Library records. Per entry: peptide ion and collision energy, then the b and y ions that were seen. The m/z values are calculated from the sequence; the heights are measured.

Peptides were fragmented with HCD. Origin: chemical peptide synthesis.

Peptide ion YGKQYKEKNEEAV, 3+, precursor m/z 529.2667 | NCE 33
BEGIN PEAKS
118.086(948) [y1]
189.123(594) [y2]
221.092(114) [b2]
349.187(139) [b3]
384.706(101) [b6^2]
477.246(329) [b4]
513.274(51) [b8^2]
570.296(63) [b9^2]
634.817(329) [b10^2]
640.309(215) [b5]
699.338(708) [b11^2]
711.865(392) [y12^2]
734.857(999) [b12^2]
768.404(63) [b6]
818.389(89) [y7]
897.446(51) [b7]
946.484(51) [y8]
END PEAKS

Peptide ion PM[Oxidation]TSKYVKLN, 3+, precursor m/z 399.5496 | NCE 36
BEGIN PEAKS
133.061(749) [y1]
245.095(999) [b2]
246.145(310) [y2]
346.143(280) [b3]
362.670(60) [b6^2]
374.240(809) [y3]
382.737(40) [y6^2]
412.205(30) [b7^2]
426.253(70) [y7^2]
433.175(160) [b4]
473.308(480) [y4]
476.252(40) [b8^2]
476.777(50) [y8^2]
561.270(110) [b5]
636.372(210) [y5]
724.333(50) [b6]
764.466(60) [y6]
823.402(30) [b7]
END PEAKS

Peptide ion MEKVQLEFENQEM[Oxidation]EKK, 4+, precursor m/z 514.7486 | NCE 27
BEGIN PEAKS
147.113(127) [y1]
261.090(127) [b2]
275.208(218) [y2]
276.147(36) [y4^2]
308.660(36) [b5^2]
340.668(18) [y5^2]
365.202(73) [b6^2]
400.185(54) [y9^3]
404.250(36) [y3]
404.697(54) [y6^2]
429.723(91) [b7^2]
461.719(164) [y7^2]
480.894(18) [y11^3]
488.254(54) [b4]
503.257(781) [b8^2]
526.240(164) [y8^2]
551.286(145) [y4]
567.779(182) [b9^2]
599.301(545) [y14^3]
599.774(618) [y9^2]
616.312(182) [b5]
624.800(18) [b10^2]
642.316(999) [y15^3]
664.295(345) [y10^2]
680.328(164) [y5]
688.829(73) [b11^2]
720.837(254) [y11^2]
729.396(91) [b6]
784.867(109) [y12^2]
808.387(54) [y6]
834.401(200) [y13^2]
858.439(109) [b7]
922.430(54) [y7]
END PEAKS

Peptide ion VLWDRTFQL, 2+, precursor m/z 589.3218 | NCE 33
BEGIN PEAKS
132.102(60) [y1]
213.160(190) [b2]
260.160(30) [y2]
664.378(80) [y5]
670.367(20) [b5]
771.415(30) [b6]
779.405(210) [y6]
918.483(100) [b7]
965.484(999) [y7]
1046.542(50) [b8]
1078.568(120) [y8]
END PEAKS

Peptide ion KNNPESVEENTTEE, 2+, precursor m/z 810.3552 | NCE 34
BEGIN PEAKS
148.060(409) [y1]
243.145(159) [b2]
277.103(500) [y2]
357.188(613) [b3]
378.151(454) [y3]
449.717(68) [b8^2]
479.198(114) [y4]
514.238(114) [b9^2]
571.260(68) [b10^2]
583.283(545) [b5]
621.784(340) [b11^2]
670.315(340) [b6]
672.307(68) [b12^2]
769.384(999) [b7]
898.427(659) [b8]
1027.469(590) [b9]
1141.512(386) [b10]
1242.560(159) [b11]
1263.522(68) [y11]
1343.607(91) [b12]
END PEAKS

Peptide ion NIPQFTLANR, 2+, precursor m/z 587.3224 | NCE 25
BEGIN PEAKS
228.134(90) [b2]
473.759(999) [y8^2]
574.331(20) [y5]
721.399(60) [y6]
849.458(20) [y7]
946.510(330) [y8]
END PEAKS

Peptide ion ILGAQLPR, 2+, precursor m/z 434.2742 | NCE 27
BEGIN PEAKS
227.175(150) [b2]
272.172(40) [y2]
284.197(30) [b3]
377.732(60) [y7^2]
385.256(40) [y3]
513.314(70) [y4]
584.352(40) [y5]
641.373(999) [y6]
754.457(170) [y7]
END PEAKS

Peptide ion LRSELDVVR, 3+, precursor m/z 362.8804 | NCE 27
BEGIN PEAKS
175.119(300) [y1]
187.132(40) [y3^2]
243.637(50) [b4^2]
244.645(10) [y4^2]
270.192(70) [b2]
274.187(579) [y2]
357.224(60) [b3]
373.256(549) [y3]
486.267(999) [b4]
487.275(290) [y8^2]
488.283(869) [y4]
599.351(150) [b5]
714.378(290) [b6]
END PEAKS

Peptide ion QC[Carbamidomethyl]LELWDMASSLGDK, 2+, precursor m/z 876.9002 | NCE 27
BEGIN PEAKS
147.113(40) [y1]
262.140(30) [y2]
289.096(290) [b2]
319.161(160) [y3]
402.181(130) [b3]
432.245(70) [y4]
519.277(120) [y5]
531.223(170) [b4]
606.309(220) [y6]
644.307(110) [b5]
677.346(200) [y7]
808.387(240) [y8]
830.387(40) [b6]
923.414(759) [y9]
945.413(10) [b7]
1109.493(999) [y10]
1222.577(470) [y11]
1351.620(240) [y12]
1464.704(170) [y13]
END PEAKS

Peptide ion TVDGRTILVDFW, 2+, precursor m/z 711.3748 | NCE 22
BEGIN PEAKS
201.123(120) [b2]
205.097(749) [y1]
316.150(20) [b3]
352.166(400) [y2]
428.748(40) [b8^2]
467.193(340) [y3]
478.282(50) [b9^2]
529.273(20) [b5]
535.796(350) [b10^2]
566.261(130) [y4]
609.330(240) [b11^2]
611.317(20) [y10^2]
630.321(20) [b6]
679.345(100) [y5]
743.405(180) [b7]
792.429(20) [y6]
856.489(310) [b8]
955.557(999) [b9]
1070.584(679) [b10]
1106.599(30) [y9]
1217.652(639) [b11]
1221.626(200) [y10]
END PEAKS